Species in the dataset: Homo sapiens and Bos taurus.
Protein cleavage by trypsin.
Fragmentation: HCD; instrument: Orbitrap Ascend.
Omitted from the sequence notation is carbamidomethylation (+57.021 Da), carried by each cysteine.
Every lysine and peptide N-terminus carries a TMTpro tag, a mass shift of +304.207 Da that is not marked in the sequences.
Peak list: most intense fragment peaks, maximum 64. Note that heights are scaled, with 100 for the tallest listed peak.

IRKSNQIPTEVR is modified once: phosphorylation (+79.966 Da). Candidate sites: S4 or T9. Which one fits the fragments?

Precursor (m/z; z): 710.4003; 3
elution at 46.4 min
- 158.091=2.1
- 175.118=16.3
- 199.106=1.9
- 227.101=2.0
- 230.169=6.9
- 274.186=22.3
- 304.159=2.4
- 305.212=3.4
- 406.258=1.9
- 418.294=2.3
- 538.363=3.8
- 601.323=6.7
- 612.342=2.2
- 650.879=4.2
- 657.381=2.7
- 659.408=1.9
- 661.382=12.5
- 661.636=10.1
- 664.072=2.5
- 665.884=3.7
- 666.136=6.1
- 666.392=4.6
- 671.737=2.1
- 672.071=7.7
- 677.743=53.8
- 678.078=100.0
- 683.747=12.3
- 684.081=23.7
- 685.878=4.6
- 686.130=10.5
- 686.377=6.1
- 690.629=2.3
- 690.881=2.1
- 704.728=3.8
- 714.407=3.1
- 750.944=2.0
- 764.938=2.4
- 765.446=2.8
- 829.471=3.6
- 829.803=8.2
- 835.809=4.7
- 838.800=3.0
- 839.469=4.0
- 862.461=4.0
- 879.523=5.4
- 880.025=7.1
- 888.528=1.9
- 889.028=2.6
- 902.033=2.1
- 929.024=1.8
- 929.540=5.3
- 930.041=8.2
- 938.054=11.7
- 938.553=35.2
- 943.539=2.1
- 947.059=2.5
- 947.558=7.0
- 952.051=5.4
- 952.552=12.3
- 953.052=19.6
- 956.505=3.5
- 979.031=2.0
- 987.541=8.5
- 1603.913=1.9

ion(s): y5 at 601.323, y6 at 714.407 and y8 at 956.505 | fits: S4 | does not fit: T9. The position is S4, as in IRKS(+79.97)NQIPTEVR.

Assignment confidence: almost certain
Ion assignments: 175.118 y1 +R, 274.186 y2 +V, 601.323 y5 +PTE, 714.407 y6 +I, 956.505 y8 +NQ, 418.294 b1 +I, 764.938 b7^2+, 158.091 y1-NH3, 538.363 b4-H3PO4^2+, 659.408 b6-H3PO4^2+, 879.523 b10-H3PO4^2+, 677.743 precursor-H3PO4^3+, 704.728 precursor-NH3^3+, 305.212 whole tag, 678.078 precursor-H3PO4^3+ M+1, 765.446 b7^2+ M+1, 880.025 b10-H3PO4^2+ M+1